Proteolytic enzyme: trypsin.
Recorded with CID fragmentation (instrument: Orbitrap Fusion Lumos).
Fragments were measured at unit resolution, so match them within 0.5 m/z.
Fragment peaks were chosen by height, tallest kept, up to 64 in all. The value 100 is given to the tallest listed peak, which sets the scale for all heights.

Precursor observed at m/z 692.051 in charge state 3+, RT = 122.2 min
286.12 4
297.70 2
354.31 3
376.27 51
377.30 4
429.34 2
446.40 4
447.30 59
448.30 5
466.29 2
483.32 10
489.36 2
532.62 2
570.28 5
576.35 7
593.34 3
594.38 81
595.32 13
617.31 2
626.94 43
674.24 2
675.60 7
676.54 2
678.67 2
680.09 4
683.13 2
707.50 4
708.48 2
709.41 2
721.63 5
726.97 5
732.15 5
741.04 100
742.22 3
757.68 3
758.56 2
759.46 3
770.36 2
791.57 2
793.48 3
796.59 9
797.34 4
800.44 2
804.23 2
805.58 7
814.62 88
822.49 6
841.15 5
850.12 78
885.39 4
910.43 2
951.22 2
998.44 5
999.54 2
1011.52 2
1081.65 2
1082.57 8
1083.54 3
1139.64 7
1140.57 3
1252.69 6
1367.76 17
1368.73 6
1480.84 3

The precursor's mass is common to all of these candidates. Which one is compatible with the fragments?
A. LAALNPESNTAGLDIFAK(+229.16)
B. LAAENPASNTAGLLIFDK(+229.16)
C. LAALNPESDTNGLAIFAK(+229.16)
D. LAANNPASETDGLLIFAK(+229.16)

Answer: A
Series b and y, matched ions: 19 for A, 3 for B, 14 for C and 9 for D.

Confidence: 99%
Assigned peaks: 354.31 y4²⁺ | 376.27 y1 | 377.30 y1+i | 429.34 y2-H2O | 447.30 y2 | 448.30 y2+i | 483.32 b5 | 570.28 b12²⁺ | 576.35 y3-H2O | 594.38 y3 | 595.32 y3+i | 626.94 b13²⁺ | 707.50 y4 | 708.48 y4+i | 709.41 b7 | 741.04 b15²⁺ | 796.59 y13²⁺ | 814.62 b16²⁺ | 822.49 y5 | 841.15 b17-H2O²⁺ | 850.12 b17²⁺ | 910.43 b9 | 1011.52 b10 | 1082.57 b11 | 1083.54 b11+i | 1139.64 b12 | 1140.57 b12+i | 1252.69 b13 | 1367.76 b14 | 1368.73 b14+i | 1480.84 b15